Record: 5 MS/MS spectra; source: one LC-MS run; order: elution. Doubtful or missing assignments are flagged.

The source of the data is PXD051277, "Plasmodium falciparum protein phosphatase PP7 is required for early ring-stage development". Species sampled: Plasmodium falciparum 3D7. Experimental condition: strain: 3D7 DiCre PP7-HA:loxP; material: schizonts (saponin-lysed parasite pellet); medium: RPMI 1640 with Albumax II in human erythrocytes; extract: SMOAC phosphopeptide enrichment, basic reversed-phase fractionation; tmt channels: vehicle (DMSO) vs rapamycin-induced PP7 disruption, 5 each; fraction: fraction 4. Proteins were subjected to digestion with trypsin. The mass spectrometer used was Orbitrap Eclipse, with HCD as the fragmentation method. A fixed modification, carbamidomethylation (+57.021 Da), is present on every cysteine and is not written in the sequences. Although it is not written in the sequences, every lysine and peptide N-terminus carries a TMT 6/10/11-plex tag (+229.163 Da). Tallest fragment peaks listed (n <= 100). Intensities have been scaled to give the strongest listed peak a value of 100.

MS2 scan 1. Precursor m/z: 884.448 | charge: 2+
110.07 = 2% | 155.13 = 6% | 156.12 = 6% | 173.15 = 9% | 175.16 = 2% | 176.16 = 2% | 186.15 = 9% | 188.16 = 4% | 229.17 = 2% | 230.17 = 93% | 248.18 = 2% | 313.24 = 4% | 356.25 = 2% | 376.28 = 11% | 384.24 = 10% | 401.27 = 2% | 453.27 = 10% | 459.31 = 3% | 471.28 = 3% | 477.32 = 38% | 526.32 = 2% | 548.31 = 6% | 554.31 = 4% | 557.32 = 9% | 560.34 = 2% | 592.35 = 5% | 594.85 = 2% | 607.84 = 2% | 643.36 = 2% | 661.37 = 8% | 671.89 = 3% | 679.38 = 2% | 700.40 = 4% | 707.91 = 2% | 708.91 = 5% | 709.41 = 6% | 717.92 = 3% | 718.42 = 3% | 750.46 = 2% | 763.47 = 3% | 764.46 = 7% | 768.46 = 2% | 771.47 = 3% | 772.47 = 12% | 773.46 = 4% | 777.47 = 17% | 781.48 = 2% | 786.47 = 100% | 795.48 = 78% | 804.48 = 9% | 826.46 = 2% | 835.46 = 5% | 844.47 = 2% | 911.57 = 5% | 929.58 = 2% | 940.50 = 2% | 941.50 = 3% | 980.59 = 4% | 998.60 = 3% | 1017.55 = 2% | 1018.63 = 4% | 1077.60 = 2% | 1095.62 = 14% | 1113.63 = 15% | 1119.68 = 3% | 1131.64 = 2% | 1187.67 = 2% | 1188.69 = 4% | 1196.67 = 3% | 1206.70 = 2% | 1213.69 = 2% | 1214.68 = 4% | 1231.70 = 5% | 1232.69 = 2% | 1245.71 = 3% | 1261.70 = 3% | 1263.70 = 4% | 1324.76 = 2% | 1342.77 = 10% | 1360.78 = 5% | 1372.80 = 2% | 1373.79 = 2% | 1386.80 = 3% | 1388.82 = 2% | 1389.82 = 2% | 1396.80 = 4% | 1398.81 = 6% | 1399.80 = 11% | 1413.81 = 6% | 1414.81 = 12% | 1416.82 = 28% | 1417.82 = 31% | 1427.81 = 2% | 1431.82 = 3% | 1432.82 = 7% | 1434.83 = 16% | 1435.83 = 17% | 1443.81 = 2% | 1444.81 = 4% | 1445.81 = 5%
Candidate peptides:
#1 PGS(+79.97)TKS(+79.97)DTK - fairly confident, 85%
Labelled peaks: 230.17 whole tag; 356.25 a(2); 376.28 y(1); 384.24 b(2); 453.27 b(3)-H3PO4; 459.31 y(2)-H2O; 477.32 y(2); 554.31 b(4)-H3PO4; 560.34 y(6)-H3PO4++; 592.35 y(3); 661.37 y(4)-H3PO4; 835.46 precursor-H3PO4++; 911.57 b(5)-H3PO4; 1018.63 y(5)-H3PO4; 1119.68 y(6)-H3PO4

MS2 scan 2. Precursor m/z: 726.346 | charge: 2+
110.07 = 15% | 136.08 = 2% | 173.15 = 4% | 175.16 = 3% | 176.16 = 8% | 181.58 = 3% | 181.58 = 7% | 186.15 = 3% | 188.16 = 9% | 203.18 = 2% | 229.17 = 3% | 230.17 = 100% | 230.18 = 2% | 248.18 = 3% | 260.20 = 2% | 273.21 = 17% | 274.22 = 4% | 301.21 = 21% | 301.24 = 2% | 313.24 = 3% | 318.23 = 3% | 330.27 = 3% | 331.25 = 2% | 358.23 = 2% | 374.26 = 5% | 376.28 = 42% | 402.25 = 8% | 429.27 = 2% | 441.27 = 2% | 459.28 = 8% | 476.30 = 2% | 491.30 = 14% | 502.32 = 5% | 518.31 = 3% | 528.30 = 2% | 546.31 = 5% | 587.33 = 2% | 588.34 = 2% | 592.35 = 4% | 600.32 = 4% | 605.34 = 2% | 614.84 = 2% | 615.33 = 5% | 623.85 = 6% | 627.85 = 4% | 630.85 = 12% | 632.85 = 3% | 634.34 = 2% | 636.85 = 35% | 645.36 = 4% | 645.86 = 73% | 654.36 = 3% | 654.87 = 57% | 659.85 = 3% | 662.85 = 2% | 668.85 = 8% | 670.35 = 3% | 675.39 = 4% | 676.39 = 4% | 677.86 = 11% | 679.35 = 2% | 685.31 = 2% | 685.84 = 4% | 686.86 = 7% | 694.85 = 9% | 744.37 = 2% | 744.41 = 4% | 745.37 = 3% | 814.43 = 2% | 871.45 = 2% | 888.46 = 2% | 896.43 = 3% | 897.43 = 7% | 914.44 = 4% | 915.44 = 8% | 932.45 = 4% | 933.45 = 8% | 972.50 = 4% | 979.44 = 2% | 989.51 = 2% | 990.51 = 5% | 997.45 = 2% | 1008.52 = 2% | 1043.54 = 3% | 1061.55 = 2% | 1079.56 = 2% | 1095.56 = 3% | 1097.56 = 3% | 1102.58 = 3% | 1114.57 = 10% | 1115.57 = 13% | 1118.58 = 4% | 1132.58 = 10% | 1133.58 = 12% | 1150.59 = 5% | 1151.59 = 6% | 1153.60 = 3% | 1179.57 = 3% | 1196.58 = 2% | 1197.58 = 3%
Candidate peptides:
#1 ATGSS(+79.97)M(+15.99)TDK - fairly confident, 95%
Labelled peaks: 230.17 whole tag; 273.21 a(1); 301.21 b(1); 374.26 a(2); 376.28 y(1); 402.25 b(2); 441.27 b(3)-H2O; 459.28 b(3); 491.30 y(2); 518.31 a(4); 528.30 b(4)-H2O; 546.31 b(4); 592.35 y(3); 615.33 b(5)-H3PO4; 675.39 y(4)-CH4SO

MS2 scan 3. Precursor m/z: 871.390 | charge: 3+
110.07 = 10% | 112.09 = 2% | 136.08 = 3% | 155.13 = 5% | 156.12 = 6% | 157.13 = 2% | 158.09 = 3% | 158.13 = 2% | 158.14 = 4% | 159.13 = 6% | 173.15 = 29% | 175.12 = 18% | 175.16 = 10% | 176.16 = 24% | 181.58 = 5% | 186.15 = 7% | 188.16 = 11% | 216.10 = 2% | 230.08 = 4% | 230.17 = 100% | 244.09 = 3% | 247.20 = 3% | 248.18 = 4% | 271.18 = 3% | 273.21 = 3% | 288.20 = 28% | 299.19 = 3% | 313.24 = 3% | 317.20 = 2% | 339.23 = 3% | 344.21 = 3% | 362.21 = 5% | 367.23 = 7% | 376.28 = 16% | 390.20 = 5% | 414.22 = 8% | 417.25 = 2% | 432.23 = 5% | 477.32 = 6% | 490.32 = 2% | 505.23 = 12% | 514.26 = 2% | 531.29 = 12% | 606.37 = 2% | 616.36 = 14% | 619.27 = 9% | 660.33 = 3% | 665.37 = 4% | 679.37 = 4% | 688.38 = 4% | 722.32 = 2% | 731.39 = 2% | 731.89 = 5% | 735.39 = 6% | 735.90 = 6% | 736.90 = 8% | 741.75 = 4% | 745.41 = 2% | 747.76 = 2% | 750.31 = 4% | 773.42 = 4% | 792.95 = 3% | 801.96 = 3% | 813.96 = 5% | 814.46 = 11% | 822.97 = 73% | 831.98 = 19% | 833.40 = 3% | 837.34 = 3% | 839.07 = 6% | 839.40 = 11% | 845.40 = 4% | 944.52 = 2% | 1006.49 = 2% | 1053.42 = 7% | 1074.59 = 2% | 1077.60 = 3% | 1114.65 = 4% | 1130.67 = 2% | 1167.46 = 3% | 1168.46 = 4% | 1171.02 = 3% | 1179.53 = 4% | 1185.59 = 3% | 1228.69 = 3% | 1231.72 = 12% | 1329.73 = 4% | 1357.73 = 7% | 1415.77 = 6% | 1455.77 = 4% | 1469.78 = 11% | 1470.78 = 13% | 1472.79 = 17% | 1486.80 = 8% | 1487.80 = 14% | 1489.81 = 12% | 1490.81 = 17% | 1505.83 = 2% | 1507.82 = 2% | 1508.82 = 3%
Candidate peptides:
#1 CDNMSTDNLSQMGS(+79.97)RETK - tentative, 60%
#2 CDNMSTDNLS(+79.97)QMGSRETK - doubtful, 30%
Labelled peaks (best match): 112.09 Imm-R-NH3; 230.17 whole tag; 362.21 a(1); 376.28 y(1); 390.20 b(1); 477.32 y(2); 505.23 b(2); 606.37 y(3); 619.27 b(3); 722.32 a(4); 731.39 y(11)-H3PO4++; 750.31 b(4); 837.34 b(5); 1053.42 b(7); 1167.46 b(8); 1168.46 b(8) isotope

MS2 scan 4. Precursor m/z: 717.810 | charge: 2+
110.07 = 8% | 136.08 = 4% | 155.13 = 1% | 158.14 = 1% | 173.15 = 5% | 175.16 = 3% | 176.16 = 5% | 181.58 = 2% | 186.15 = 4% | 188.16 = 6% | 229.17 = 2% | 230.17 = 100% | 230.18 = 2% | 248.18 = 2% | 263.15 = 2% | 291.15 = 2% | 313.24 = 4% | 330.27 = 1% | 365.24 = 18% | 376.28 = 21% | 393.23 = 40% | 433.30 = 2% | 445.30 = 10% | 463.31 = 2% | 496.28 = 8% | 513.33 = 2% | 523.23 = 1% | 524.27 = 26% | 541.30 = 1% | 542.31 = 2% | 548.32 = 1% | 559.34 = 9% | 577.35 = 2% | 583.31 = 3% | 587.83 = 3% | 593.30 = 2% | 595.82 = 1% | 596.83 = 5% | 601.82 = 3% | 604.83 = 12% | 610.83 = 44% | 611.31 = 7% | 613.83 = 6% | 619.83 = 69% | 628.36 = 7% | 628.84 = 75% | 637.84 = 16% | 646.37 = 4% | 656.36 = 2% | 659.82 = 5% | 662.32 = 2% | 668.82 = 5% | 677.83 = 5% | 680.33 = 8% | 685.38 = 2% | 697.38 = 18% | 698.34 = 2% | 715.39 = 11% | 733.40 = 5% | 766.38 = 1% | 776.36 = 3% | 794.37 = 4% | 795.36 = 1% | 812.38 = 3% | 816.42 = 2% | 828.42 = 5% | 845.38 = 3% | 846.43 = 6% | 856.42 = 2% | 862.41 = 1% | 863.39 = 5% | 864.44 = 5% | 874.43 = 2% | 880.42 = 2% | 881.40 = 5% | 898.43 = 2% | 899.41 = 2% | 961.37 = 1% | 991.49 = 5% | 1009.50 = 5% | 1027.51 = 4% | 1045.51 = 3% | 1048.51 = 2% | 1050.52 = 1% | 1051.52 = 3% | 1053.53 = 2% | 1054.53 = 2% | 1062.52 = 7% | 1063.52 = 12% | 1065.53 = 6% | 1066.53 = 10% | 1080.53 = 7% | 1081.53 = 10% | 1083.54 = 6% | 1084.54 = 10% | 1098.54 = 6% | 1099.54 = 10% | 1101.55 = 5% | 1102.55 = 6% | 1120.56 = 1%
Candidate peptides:
#1 YMSS(+79.97)NS(+79.97)K - tentative, 50%
#2 YMS(+79.97)SNS(+79.97)K - tentative, 45%
Labelled peaks (best match): 136.08 Imm-Y; 230.17 whole tag; 365.24 a(1); 376.28 y(1); 393.23 b(1); 445.30 y(2)-H3PO4; 496.28 a(2); 524.27 b(2); 559.34 y(3)-H3PO4; 583.31 a(3); 593.30 b(3)-H2O; 611.31 b(3); 668.82 precursor-H3PO4++; 680.33 b(4)-H3PO4; 794.37 b(5)-H3PO4; 961.37 b(6)-H3PO4

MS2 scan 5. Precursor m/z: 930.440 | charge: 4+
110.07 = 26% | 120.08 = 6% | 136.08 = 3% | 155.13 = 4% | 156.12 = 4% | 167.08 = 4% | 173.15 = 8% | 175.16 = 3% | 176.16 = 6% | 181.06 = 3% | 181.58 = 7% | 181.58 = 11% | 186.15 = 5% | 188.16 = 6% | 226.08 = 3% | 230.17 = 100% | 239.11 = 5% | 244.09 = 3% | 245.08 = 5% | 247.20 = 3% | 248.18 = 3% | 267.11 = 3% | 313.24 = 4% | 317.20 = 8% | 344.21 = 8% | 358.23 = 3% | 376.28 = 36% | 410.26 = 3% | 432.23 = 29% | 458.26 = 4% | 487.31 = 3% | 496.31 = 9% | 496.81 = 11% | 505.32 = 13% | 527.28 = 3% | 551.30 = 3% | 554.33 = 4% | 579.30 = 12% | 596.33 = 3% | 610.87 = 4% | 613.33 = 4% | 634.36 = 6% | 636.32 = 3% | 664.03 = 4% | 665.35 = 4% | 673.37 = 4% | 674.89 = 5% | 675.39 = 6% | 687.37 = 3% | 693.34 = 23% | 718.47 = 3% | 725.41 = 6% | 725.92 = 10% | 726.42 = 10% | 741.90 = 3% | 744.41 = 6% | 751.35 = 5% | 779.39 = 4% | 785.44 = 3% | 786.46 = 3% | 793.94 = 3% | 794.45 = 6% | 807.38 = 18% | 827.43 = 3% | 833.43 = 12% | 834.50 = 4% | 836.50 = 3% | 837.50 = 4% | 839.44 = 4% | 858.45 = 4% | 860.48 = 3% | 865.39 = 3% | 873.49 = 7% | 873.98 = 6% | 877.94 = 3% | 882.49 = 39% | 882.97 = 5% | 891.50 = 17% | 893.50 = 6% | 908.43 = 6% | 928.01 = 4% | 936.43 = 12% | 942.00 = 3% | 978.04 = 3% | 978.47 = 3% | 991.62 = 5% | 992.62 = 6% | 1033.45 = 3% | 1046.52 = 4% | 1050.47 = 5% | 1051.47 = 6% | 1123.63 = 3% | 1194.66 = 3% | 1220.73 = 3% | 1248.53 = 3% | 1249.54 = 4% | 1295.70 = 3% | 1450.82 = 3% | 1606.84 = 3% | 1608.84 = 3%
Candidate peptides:
#1 SDFNNENM(+15.99)DELNVS(+79.97)PTHTEIDKEEK - fairly confident, 90%
#2 SDFNNENM(+15.99)DELNVSPT(+79.97)HTEIDKEEK - doubtful, 10%
Labelled peaks (best match): 110.07 Imm-H; 120.08 Imm-F; 230.17 whole tag; 317.20 b(1); 376.28 y(1); 432.23 b(2); 487.31 y(2)-H2O; 496.31 y(4)++; 496.81 y(4)++ isotope; 505.32 y(2); 551.30 a(3); 579.30 b(3); 634.36 y(3); 665.35 a(4); 674.89 y(7)++; 675.39 y(7)++ isotope; 693.34 b(4); 725.41 y(8)++; 725.92 y(8)++ isotope; 726.42 y(8)++ 2nd isotope; 779.39 a(5); 785.44 y(9)-NH3++; 793.94 y(9)++; 807.38 b(5); 908.43 a(6); 936.43 b(6); 991.62 y(4); 992.62 y(4) isotope; 1033.45 b(7)-NH3; 1050.47 b(7); 1051.47 b(7) isotope; 1248.53 b(9)-CH4SO; 1249.54 b(9)-CH4SO isotope